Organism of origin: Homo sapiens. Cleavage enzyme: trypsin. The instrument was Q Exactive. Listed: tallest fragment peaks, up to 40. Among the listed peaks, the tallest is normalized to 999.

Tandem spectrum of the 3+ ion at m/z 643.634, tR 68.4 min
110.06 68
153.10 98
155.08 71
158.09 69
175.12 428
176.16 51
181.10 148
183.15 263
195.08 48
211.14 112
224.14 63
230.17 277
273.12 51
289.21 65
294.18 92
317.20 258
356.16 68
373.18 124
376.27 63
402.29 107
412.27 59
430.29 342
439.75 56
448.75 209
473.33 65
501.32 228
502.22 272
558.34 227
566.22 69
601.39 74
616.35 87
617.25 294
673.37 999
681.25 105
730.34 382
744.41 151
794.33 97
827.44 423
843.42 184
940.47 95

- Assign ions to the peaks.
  {"175.12": "y1 +R", "566.22": "y4 +EM(ox)D", "681.25": "y5 +D", "794.33": "y6 +L", "317.20": "b1 +(tmt)-S", "430.29": "b2 +I", "501.32": "b3 +A", "558.34": "b4 +G", "673.37": "b5 +D", "744.41": "b6 +A", "158.09": "y1-NH3", "273.12": "y2-NH3", "373.18": "y3-CH4SO", "502.22": "y4-CH4SO", "617.25": "y5-CH4SO", "730.34": "y6-CH4SO", "843.42": "y7-CH4SO", "940.47": "y8-CH4SO", "412.27": "b2-H2O", "827.44": "b7-H3PO4", "289.21": "a1", "402.29": "a2", "473.33": "a3", "183.15": "PL-CO internal", "211.14": "PL internal", "230.17": "tag ion"}

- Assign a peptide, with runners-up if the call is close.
  (tmt)-SIAGDAT(ph)PLLDEM(ox)DR
Probability correct: 99%

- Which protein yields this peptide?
  Transcription elongation factor SPT6 (SUPT6H, Q7KZ85), residues 1712 to 1726.

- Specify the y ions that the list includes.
  y1, y4, y5 and y6.

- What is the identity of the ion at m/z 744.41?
  It is b6 at m/z 744.41: the first 6 residues (SIAGDA), charge 1+.

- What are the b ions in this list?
  b1, b2, b3, b4, b5 and b6.